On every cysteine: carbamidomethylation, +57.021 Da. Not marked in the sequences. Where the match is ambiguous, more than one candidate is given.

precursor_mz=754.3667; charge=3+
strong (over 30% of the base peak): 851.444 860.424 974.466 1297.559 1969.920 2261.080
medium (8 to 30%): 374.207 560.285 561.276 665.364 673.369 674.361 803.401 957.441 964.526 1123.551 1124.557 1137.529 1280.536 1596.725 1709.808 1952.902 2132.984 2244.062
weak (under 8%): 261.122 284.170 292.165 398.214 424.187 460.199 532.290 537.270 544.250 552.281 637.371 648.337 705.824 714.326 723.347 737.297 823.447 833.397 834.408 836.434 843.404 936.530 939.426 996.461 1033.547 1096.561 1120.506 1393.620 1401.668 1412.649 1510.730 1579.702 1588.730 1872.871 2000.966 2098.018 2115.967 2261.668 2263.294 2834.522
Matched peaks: 1969.92 is y15, 2261.08 is p, 860.42 is y7, 974.47 is y8, 1297.56 is y10, 851.44 is b6, 665.36 is b5, 674.36 is y5, 1137.53 is y9, 964.53 is b7, 561.28 is y4, 2132.98 is y16, 1952.90 is y15-NH3, 1280.54 is y10-NH3, 374.21 is int(PYL), 1596.73 is y12, 1124.56 is b8, 803.40 is y6, 957.44 is y8-NH3, 1709.81 is y13, 560.29 is int(PYLW), 673.37 is int(PYLWL), 2115.97 is y16-NH3, 398.21 is y3, 292.17 is b2, 823.45 is a6, 261.12 is int(YP), 705.82 is y11++, 1872.87 is y14, 1393.62 is y11-NH3, 637.37 is a5, 537.27 is int(YPYL), 936.53 is a7, 1120.51 is y9-NH3, 284.17 is y2, 843.40 is y7-NH3, 833.40 is int(PYLWLC), 1401.67 is b10, 544.25 is y4-NH3, 1096.56 is a8, 1579.70 is y12-NH3, 648.34 is b5-NH3, 552.28 is b4, 460.20 is int(WLC), 424.19 is int(YPY)
Peptide call: KYPYLWLCYNGEIYNHK
Confidence in the match: 0.99
Also possible: none found
Chemical formula: C108H149N25O27S
Monoisotopic mass: 2260.0775 Da
Error: +0.3 ppm
Matched intensity: 87%
Bond coverage: 15 of 16
From protein: Asparagine synthetase [glutamine-hydrolyzing] (Asns, Q61024)
Position in protein: 66-82
Protein's organism: Mus musculus
Measured neutral mass: 2260.078 Da

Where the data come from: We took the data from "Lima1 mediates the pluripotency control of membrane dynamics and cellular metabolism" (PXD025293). The sample analysed here came from Mus musculus. The sample: treatment: proximity-dependent biotinylation of Lima1 interactors; extract: anti-biotin antibody enrichment of biotinylated peptides. The digesting enzyme was trypsin. The data come from timsTOF Pro. The peak lists were processed by MaxQuant, which moves fragments of known charge to their 1+ m/z.